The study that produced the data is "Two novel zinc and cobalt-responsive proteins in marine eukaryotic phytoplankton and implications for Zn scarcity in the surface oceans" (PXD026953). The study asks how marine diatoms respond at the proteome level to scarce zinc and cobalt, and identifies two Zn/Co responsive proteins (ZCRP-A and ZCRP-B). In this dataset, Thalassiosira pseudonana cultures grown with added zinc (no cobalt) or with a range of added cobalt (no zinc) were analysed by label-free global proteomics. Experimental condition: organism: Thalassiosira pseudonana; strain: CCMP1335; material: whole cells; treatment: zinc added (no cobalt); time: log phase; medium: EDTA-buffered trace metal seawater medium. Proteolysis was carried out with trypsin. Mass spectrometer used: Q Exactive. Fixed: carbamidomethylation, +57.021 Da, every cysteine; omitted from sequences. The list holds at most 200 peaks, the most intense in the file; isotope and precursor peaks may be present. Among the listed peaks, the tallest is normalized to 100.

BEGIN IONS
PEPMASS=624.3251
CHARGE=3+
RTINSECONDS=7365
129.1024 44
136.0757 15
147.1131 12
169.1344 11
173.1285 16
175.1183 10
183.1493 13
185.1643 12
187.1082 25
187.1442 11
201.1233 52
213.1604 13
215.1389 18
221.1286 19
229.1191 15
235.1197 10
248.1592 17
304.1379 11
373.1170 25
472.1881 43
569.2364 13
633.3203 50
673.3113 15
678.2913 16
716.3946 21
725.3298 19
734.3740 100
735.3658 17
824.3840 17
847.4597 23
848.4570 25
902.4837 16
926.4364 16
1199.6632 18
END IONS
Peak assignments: y_1-H2O = 129.1024, y_1 = 147.1131, a_2 = 173.1285, b_2 = 201.1233, y_2 = 248.1592, internal PCD = 373.1170, internal PCDV = 472.1881, internal PCDVP = 569.2364, y_6 = 633.3203, y_7 = 734.3740, y_8 = 847.4597, y_8 M+1 = 848.4570, y_12 = 1199.6632
Plausible peptides:
  VTPCDVPVGVITGDNVTK (strong)
Elemental formula: C80H135N21O28S
Theoretical neutral mass: 1869.9506 Da
Error: +1.5 ppm
Intensity explained: 58%
Bonds covered: 7 of 17
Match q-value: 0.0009
Source protein: fructose-bisphosphate aldolase (THAPSDRAFT_270288, B8C631)
Protein positions: 2-19
Residues whose order the peaks leave open: V1-T2, P3-V6, P7-V10, G13-V16